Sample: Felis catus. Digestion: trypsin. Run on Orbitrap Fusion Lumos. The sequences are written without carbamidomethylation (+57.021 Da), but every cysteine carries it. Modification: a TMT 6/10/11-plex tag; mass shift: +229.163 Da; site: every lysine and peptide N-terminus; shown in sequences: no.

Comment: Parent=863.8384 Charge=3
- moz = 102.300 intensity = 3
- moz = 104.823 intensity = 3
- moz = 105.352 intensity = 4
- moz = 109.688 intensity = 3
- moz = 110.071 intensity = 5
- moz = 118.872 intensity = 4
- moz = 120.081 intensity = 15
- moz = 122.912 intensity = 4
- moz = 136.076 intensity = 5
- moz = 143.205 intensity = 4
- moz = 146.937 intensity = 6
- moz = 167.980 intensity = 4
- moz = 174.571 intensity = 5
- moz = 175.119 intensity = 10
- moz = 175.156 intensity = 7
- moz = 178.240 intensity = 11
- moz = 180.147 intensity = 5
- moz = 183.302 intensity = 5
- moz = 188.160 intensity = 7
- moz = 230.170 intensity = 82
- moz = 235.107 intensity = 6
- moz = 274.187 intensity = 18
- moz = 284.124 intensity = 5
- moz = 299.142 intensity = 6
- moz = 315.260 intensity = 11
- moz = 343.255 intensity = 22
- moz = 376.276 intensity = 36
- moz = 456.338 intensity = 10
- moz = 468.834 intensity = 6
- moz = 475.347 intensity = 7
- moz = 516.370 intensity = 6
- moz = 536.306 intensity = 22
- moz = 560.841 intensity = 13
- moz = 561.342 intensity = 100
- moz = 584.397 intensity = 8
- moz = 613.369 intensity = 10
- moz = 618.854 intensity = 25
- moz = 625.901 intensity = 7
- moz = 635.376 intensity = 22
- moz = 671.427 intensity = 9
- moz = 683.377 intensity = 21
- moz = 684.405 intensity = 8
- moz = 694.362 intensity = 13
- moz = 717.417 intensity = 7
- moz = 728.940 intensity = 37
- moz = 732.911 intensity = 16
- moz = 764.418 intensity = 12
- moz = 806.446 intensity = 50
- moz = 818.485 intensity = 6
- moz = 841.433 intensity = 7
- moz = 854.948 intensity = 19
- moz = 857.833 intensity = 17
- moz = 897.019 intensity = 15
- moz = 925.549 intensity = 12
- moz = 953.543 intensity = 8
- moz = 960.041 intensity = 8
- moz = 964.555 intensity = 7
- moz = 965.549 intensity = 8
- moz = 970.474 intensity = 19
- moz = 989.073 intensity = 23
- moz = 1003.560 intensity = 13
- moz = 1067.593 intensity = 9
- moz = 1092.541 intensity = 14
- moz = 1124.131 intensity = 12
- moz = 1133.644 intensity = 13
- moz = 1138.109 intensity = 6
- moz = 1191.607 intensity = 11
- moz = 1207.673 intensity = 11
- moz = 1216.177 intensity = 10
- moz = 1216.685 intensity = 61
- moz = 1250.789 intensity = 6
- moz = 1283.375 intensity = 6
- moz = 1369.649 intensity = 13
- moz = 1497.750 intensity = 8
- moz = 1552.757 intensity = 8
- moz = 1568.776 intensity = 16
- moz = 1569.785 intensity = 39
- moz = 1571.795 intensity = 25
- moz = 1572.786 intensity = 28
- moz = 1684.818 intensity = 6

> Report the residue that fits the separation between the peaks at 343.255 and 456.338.
Between the peaks lies a gap of 113.083, matching leucine or isoleucine (L/I), for which the residue mass is 113.084.

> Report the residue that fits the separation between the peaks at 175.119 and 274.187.
Difference 99.068, in line with valine (V) (residue mass 99.068).

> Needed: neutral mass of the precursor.
2588.493 Da. Working: subtract the proton mass 1.00728 from the m/z, then multiply by 3.

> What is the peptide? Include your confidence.
ILQSFTVDSSKAGLAPLEVR - very high

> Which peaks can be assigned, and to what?
175.12 = y1; 274.19 = y2; 613.37 = y5; 684.41 = y6; 925.55 = y9; 728.94 = y12++; 960.04 = y16++; 1003.56 = y17++; 1067.59 = y18++; 1124.13 = y19++; 343.26 = b1; 456.34 = b2; 584.40 = b3; 671.43 = b4; 1133.64 = b8; 897.02 = b13++; 989.07 = b15++; 315.26 = a1; 857.83 = precursor-H2O+++; 120.08 = imm(F); 230.17 = whole tag

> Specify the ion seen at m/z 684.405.
That peak, m/z 684.405, is y6: the last 6 residues (APLEVR), charge 1+.

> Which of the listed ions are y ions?
y1, y2, y5, y6, y9, y12, y16, y17, y18 and y19.

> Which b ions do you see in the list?
b1, b2, b3, b4, b8, b13 and b15.

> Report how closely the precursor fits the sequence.
The calculated m/z is 863.8387, so the error is -0.4 ppm.